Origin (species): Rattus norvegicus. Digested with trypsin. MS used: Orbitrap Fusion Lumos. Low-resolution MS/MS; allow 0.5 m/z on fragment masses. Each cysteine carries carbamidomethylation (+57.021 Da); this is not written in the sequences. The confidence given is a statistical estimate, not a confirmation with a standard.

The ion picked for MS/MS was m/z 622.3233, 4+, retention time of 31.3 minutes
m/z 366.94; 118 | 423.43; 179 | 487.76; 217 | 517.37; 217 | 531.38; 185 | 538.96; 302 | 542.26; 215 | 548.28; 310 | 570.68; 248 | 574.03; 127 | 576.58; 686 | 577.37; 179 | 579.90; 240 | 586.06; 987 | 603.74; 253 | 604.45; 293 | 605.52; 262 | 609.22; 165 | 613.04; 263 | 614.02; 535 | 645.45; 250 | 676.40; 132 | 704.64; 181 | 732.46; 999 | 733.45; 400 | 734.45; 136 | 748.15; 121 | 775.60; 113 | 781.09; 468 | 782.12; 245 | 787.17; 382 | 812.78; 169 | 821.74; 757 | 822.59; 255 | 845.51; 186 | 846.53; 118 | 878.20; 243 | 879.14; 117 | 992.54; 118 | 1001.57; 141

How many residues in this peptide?
Length: 21 residues.

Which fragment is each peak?
517.37 (y4); 645.45 (y5); 732.46 (y6); 366.94 (y6^2+); 845.51 (y7); 423.43 (y7^2+); 992.54 (y8); 787.17 (y20^3+); 704.64 (b12^2+); 748.15 (b13^2+); 821.74 (b14^2+); 548.28 (b14^3+); 878.20 (b15^2+); 586.06 (b15^3+); 846.53 (y7 isotope)

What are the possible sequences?
KPIYTPSHPKEESFLSQCPIK
Confidence: 0.99